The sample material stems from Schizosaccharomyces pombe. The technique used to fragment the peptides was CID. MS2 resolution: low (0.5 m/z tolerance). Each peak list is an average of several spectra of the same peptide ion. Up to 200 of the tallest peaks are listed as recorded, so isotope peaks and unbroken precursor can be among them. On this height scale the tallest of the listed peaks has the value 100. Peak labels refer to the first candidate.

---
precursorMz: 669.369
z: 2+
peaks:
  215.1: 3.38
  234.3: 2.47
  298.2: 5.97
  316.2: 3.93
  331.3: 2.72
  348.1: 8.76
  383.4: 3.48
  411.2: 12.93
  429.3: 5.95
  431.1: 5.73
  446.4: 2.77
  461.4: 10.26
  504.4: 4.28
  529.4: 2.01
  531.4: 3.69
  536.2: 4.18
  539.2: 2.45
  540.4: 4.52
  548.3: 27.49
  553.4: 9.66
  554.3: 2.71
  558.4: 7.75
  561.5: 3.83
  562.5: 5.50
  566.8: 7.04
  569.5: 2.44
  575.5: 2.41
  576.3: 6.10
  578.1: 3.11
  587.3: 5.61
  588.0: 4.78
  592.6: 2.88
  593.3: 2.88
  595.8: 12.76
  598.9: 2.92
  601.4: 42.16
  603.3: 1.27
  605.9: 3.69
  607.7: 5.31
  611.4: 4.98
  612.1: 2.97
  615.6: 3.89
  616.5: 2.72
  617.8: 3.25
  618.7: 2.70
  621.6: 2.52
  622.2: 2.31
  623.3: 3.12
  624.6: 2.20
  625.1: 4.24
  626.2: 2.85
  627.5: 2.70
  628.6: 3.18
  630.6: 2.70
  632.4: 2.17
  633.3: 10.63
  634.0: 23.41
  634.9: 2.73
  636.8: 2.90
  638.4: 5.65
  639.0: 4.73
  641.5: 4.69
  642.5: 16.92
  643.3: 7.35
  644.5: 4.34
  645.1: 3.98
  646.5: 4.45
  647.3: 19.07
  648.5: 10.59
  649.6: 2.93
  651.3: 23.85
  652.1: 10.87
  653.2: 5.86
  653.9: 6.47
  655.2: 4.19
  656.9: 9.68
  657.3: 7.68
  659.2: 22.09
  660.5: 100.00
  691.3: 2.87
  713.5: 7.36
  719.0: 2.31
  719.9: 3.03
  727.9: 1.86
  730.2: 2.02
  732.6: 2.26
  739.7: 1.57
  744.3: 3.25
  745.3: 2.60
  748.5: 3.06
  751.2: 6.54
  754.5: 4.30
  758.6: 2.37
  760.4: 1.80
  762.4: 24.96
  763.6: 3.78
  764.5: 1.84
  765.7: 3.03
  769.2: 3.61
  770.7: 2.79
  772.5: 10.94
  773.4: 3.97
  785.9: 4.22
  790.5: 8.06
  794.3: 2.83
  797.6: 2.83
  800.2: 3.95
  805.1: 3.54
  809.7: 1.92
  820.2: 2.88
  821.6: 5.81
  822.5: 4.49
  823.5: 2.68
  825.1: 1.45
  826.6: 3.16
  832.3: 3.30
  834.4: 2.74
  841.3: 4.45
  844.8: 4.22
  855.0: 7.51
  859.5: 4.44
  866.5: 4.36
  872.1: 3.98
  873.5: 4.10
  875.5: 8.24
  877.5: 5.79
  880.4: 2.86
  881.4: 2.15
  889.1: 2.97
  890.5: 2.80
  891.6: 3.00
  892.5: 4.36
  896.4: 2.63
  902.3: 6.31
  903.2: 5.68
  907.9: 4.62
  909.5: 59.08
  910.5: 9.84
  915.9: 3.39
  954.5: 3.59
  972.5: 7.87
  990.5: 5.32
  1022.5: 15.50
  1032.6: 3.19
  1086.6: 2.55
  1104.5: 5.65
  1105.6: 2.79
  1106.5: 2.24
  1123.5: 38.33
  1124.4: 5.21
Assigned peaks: 348.1 [y3 +NSK], 461.4 [y4 +L], 548.3 [y5 +S], 647.3 [y6 +V], 762.4 [y7 +D], 909.5 [y8 +F], 1022.5 [y9 +I], 1123.5 [y10 +T], 215.1 [b2 +TL], 316.2 [b3 +T], 429.3 [b4 +I], 576.3 [b5 +F], 691.3 [b6 +D], 790.5 [b7 +V], 877.5 [b8 +S], 990.5 [b9 +L], 1104.5 [b10 +N], 553.4 [y10-H2O++], 298.2 [b3-H2O], 411.2 [b4-H2O], 558.4 [b5-H2O], 772.5 [b7-H2O], 859.5 [b8-H2O], 972.5 [b9-H2O], 1086.6 [b10-H2O], 660.5 [p-H2O++], 763.6 [y7 isotope], 773.4 [b7-H2O isotope], 910.5 [y8 isotope], 1124.4 [y10 isotope]
Proposed sequence: TLTIFDVSLNSK 99%
PTMs: none | Chemical formula: C60H100N14O20 | Calculated monoisotopic mass: 1336.7238 Da | Bond coverage: 9 of 11 | Residues the ladder does not order: T1-L2, S11-K12